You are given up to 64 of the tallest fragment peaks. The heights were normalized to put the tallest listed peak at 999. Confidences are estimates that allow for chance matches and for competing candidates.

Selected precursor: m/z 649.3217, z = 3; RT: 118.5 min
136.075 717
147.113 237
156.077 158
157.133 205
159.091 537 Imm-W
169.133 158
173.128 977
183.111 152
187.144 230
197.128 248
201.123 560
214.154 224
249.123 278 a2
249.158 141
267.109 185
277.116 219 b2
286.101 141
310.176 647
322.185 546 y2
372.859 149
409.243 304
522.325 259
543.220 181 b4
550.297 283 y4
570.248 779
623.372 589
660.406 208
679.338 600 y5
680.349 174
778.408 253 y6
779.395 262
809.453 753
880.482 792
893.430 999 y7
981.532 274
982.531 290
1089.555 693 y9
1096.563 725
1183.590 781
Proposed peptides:
* FEEHWKPVDVEVEFR	0.99
PTMs: none
Monoisotopic mass: 1944.9370 Da
Backbone bonds with an ion: 8 of 14
Measured neutral mass: 1944.943 Da
Order not fixed by the main ion series: F1-E2, E3-H4, W5-K6, P7-V8, V12-E13, F14-R15
Likely interfering peptide: LSDTAWTIVYK (2+, m/z 648.85): y1 147.113, b2 201.123, y2 310.176, y3 409.243, y4 522.325, y5 623.372, y6 809.453, y8 981.532, y9 1096.563, y10 1183.590

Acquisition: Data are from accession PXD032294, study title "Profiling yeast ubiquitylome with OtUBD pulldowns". The sample analysed here came from Saccharomyces cerevisiae. Enzyme used for proteolysis: trypsin. Mass spectrometer used: Q Exactive.